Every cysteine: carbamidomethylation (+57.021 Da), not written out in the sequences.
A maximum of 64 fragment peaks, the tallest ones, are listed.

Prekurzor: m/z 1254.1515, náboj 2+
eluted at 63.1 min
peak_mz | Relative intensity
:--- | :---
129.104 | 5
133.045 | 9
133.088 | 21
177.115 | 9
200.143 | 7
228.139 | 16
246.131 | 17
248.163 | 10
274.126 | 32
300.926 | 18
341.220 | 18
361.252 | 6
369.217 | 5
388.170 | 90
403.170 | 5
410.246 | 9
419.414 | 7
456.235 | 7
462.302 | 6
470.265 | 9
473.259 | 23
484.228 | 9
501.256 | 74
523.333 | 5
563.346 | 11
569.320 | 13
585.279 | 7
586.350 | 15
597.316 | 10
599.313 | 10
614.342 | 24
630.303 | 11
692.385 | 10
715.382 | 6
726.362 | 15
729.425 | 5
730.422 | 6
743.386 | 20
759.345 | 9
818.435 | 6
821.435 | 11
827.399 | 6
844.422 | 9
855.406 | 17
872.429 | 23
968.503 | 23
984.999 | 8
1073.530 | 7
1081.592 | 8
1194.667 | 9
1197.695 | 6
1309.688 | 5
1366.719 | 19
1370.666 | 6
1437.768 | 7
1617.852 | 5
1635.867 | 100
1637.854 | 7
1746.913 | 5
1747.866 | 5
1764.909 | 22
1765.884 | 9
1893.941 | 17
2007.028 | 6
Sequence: CLNLLEEPTAGDIIFEETTITK
Confidence: 99%
PTMs: only the fixed ones
Formula: C110H179N25O39S
Theoretical neutral mass: 2506.2513 Da
Bond coverage: 18 of 21
Neutral mass: 2506.288 Da
Order not shown by the fragments: C1-L2, P8-T9, T21-K22
Peak annotations: y1-H2O = 129.104; a1 = 133.045; internal LN-CO = 200.143; internal LN = 228.139; a2 = 246.131; y2 = 248.163; b2 = 274.126; internal LNL = 341.220; y3 = 361.252; b3 = 388.170; y4 = 462.302; internal NLLE = 470.265; a4 = 473.259; b4-NH3 = 484.228; b4 = 501.256; y5 = 563.346; b5-NH3 = 597.316; b5 = 614.342; y6 = 692.385; b6-NH3 = 726.362; b6 = 743.386; y15(2+) = 818.435; y7 = 821.435; b7-NH3 = 855.406; b7 = 872.429; y8 = 968.503; y9 = 1081.592; y10 = 1194.667; y11 = 1309.688; y12 = 1366.719; y13 = 1437.768; y15-H2O = 1617.852; y15 = 1635.867; y16-H2O = 1746.913; y16-NH3 = 1747.866; y16 = 1764.909; y17 = 1893.941; y18 = 2007.028

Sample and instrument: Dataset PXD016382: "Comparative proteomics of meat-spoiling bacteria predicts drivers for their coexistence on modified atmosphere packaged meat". The protease here was trypsin. MS2 spectra: HCD, acquired on Q Exactive HF-X.